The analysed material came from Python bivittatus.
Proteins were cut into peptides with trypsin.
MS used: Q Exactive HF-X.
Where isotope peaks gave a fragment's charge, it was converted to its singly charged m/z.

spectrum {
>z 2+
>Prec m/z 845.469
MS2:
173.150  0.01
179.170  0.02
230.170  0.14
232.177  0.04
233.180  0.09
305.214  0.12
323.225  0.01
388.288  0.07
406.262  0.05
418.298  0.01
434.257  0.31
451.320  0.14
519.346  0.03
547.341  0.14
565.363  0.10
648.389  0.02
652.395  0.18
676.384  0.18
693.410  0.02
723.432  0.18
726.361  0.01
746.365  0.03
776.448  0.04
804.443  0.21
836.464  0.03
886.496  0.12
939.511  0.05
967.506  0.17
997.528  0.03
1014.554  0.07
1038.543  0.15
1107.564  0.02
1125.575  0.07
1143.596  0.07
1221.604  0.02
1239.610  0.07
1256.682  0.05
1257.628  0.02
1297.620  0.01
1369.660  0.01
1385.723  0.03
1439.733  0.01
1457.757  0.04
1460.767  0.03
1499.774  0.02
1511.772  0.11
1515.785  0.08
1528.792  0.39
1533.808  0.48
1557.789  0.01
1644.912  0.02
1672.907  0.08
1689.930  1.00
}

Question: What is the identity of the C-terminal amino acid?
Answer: K, that is, lysine.

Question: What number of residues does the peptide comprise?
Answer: 9 residues in total.

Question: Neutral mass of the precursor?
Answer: Computed: 1688.923 Da. Method: (m/z − 1.00728) × 2.

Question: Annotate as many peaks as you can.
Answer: y1 +K(+304.21) = 451.320, y2 +N = 565.363, y3 +S = 652.395, y4 +A = 723.432, y5 +Y = 886.496, y6 +Q = 1014.554, y7 +E = 1143.596, y8 +I = 1256.682, b1 +(+304.21)-E = 434.257, b2 +I = 547.341, b3 +E = 676.384, b4 +Q = 804.443, b5 +Y = 967.506, b6 +A = 1038.543, b7 +S = 1125.575, b8 +N = 1239.610, y6-NH3 = 997.528, b7-H2O = 1107.564, b8-H2O = 1221.604, a1 = 406.262, a2 = 519.346, a3 = 648.389, a4 = 776.448, a5 = 939.511, p-H2O++ = 836.464, p = 1689.930, tag ion = 305.214

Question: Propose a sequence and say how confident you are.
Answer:
* (+304.21)-EIEQYASNK(+304.21) (prob. 99%)

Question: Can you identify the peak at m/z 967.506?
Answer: The signal at m/z 967.506 is annotated b5: the first 5 residues (EIEQY), charge 1+.

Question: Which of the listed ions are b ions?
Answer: b1, b2, b3, b4, b5, b6, b7 and b8.

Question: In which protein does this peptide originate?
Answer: Ras-related protein Rab-30 isoform X1 (RAB30, A0A9F5JC95), residues 110 to 118.